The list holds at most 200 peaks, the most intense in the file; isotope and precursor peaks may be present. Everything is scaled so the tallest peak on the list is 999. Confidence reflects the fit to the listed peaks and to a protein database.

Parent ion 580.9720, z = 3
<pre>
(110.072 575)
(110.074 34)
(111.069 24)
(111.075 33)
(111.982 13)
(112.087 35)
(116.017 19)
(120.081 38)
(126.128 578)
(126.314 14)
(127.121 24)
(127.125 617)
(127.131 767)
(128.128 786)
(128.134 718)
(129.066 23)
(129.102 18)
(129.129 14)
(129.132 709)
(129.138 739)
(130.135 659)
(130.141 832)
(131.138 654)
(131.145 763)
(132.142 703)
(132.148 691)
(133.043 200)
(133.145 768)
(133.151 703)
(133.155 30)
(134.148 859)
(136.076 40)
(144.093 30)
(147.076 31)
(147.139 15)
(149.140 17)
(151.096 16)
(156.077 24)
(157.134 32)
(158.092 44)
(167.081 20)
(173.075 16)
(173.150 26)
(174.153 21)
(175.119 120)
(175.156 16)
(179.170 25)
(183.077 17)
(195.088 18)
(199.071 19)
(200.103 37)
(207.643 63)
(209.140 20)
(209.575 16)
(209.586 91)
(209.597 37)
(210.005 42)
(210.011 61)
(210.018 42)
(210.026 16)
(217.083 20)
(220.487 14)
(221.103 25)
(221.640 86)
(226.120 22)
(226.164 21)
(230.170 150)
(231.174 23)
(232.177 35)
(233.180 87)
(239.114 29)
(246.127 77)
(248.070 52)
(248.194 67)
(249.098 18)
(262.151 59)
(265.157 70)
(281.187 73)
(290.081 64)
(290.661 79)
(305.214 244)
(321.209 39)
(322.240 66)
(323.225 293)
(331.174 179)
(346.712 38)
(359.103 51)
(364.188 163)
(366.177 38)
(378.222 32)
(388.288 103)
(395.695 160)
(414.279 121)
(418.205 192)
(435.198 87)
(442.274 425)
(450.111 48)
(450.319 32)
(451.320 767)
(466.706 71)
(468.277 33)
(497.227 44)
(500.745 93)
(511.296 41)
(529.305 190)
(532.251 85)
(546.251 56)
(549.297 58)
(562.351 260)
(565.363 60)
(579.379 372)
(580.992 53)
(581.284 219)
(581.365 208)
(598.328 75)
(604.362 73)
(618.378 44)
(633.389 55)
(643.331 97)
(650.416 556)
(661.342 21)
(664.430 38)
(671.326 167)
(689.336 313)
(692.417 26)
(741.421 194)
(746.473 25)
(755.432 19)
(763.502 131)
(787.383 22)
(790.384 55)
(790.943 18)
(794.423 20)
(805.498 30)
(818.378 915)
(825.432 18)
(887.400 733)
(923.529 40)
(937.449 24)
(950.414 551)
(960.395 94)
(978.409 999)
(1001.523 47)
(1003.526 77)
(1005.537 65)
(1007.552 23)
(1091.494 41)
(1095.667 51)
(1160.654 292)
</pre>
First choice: (tmtpro)-HSC(cam)EC(cam)LAQK(tmtpro) (0.99)
Modified residues: a TMTpro tag on the N-terminus, carbamidomethylation on C3, carbamidomethylation on C5 and a TMTpro tag on K9; Calculated mass: 1739.8944 Da; Intensity explained: 74%; Cleavages seen: 7 of 8; Source protein: Activating signal cointegrator 1 (TRIP4, A0A9F2KVH6); Protein positions: 176-184; Precursor neutral mass: 1739.894 Da; Residues the ladder does not order: A7-Q8
Annotation: y1 = 451.320; y1++ = 226.164; y3 = 650.416; y4 = 763.502; y5 = 923.529; b1 = 442.274; b1++ = 221.640; b2 = 529.305; b2++ = 265.157; b3 = 689.336; b4 = 818.378; b5 = 978.409; b6 = 1091.494; b6++ = 546.251; y2-NH3 = 562.351; y3-NH3 = 633.389; y4-NH3 = 746.473; b2-H2O = 511.296; b3-H2O = 671.326; b5-H2O = 960.395; a1 = 414.279; a3 = 661.342; a4 = 790.384; a5 = 950.414; internal AQ = 200.103; internal SC(cam) = 248.070; internal C(cam)E = 290.081; internal C(cam)EC(cam) = 450.111; imm H = 110.072; imm C(cam) = 133.043; tag ion = 305.214; reporter ion = 126.128; reporter ion = 127.121; reporter ion = 127.125; reporter ion = 127.131; reporter ion = 128.128; reporter ion = 128.134; reporter ion = 129.129; reporter ion = 129.132; reporter ion = 129.138; reporter ion = 130.135; reporter ion = 130.141; reporter ion = 131.138; reporter ion = 131.145; reporter ion = 132.142; reporter ion = 132.148; reporter ion = 133.145; reporter ion = 133.151; reporter ion = 133.155; reporter ion = 134.148; imm H M+1 = 111.075

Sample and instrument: The sample was sourced from Python bivittatus. The digest was prepared with trypsin. Instrument of acquisition: Q Exactive HF-X. Fragment m/z values are singly charged equivalents where a charge could be assigned, and as recorded otherwise.